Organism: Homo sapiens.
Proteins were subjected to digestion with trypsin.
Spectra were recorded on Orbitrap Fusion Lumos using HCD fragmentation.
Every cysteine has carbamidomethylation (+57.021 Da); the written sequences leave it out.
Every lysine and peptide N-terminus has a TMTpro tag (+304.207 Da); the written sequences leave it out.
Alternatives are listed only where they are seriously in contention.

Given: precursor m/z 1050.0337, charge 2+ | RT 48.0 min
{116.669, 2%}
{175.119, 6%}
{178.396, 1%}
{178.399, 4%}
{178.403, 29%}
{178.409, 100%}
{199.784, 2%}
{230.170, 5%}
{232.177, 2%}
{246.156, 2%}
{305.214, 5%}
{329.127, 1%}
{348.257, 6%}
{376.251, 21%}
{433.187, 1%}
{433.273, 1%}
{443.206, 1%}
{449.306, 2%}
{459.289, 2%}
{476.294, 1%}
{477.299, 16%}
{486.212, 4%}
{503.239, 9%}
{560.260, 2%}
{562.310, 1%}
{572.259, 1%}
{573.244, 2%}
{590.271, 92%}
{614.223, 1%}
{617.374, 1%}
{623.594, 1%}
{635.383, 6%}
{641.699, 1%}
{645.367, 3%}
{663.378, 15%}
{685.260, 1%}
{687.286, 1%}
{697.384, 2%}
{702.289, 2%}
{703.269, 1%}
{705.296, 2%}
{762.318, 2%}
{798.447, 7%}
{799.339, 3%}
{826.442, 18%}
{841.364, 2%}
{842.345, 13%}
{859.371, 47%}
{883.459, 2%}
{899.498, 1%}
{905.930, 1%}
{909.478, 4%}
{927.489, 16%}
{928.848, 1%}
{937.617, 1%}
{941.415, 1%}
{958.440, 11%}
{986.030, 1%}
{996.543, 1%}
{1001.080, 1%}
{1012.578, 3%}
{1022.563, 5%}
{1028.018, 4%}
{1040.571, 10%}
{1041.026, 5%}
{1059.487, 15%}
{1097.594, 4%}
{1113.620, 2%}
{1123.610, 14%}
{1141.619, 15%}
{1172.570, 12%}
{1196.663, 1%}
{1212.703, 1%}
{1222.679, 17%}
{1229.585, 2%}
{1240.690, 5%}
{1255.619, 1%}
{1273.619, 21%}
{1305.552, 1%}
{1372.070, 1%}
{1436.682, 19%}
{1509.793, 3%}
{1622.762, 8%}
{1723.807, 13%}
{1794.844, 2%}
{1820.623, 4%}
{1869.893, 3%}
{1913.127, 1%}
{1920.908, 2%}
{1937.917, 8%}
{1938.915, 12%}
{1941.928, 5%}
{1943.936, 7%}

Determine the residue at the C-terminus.
Arginine, symbol R.

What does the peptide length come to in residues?
The peptide is 16 residues long.

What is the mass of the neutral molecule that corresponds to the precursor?
Applying (m/z − 1.00728) × 2 yields 2098.053 Da.

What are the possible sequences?
ATWYTLTVPGDSPCAR, very high, 99%

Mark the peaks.
y1	175.119
y2	246.156
whole tag	305.214
int. PCA	329.127
a1	348.257
b1	376.251
a2	449.306
b2-H2O	459.289
b2	477.299
y4-NH3	486.212
y4	503.239
y5-H2O	572.259
y5-NH3	573.244
y5	590.271
int. PGDSPC	614.223
a3	635.383
b3-H2O	645.367
b3	663.378
y6-H2O	687.286
y6	705.296
y7	762.318
a4	798.447
b4	826.442
y8-H2O	841.364
y8-NH3	842.345
y8	859.371
a5	899.498
b5-H2O	909.478
b5	927.489
y9-NH3	941.415
y9	958.440
a6	1012.578
b6-H2O	1022.563
b6	1040.571
parent-H2O^2+	1041.026
y10	1059.487
a7	1113.620
b7-H2O	1123.610
b7	1141.619
y11	1172.570
b8-H2O	1222.679
b8	1240.690
y12-H2O	1255.619
y12	1273.619
y13	1436.682
b11	1509.793
y14	1622.762
y15	1723.807

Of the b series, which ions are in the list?
b1, b2, b3, b4, b5, b6, b7, b8 and b11.

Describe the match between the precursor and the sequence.
The error is +2.4 ppm, given a calculated m/z of 1050.0312.